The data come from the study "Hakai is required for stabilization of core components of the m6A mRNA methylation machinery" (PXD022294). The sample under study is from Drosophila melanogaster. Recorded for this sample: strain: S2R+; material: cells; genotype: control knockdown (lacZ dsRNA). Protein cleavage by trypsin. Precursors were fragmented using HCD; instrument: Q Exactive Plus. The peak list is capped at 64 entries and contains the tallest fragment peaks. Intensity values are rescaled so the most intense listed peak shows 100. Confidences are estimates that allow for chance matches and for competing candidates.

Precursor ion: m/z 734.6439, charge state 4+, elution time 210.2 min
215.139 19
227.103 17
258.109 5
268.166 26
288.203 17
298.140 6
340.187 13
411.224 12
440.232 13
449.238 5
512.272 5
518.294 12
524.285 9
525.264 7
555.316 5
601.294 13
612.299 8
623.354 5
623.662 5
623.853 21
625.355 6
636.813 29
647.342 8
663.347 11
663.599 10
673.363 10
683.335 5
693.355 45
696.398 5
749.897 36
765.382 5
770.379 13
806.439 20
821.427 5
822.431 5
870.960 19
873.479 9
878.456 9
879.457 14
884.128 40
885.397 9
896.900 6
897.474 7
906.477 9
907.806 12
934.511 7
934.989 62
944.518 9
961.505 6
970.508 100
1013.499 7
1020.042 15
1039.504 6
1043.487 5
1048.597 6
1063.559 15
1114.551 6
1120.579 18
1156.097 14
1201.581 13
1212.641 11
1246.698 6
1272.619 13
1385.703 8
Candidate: ITAPELANSVAGAELLLASTKDHDTEIR (probable)
Modified residues: none
Monoisotopic mass: 2934.5298 Da
Precursor mass error: +5.7 ppm
Matched intensity: 82%
Cleavages seen: 21 of 27
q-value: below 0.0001
Species: Drosophila melanogaster
Stretches of unproven order: I1-T2, P4-E5, K21-D22, H23-D24, T25-E26, I27-R28
Peak assignments: y(18)++ 970.508; y(17)++ 934.989; y(12)++ 693.355; y(25)+++ 884.128; y(13)++ 749.897; y(11)++ 636.813; b(3)-H2O 268.166; y(14)++ 806.439; y(15)++ 870.960; b(2) 215.139; y(21)++ 1120.579; int. PE 227.103; y(2) 288.203; y(20)++ 1063.559; y(19)++ 1020.042; y(22)++ 1156.097; b(9)-H2O 879.457; int. PEL 340.187; y(11) 1272.619; y(10) 1201.581; y(6) 770.379; y(10)++ 601.294; y(4) 518.294; y(26)+++ 907.806; int. APEL 411.224; y(23)++ 1212.641; y(25)++++ 663.347; y(25)++++ iso1 663.599; y(16)++ 906.477; y(12) 1385.703; y(18)+++ 647.342; int. PELANS 612.299; b(9) 897.474; int. PELAN 525.264; y(8) 1013.499; b(6) 625.355; y(9) 1114.551; int. APE 298.140; y(18)-H2O++ 961.505; int. GAE 258.109; y(17)+++ 623.662; b(7) 696.398; b(5) 512.272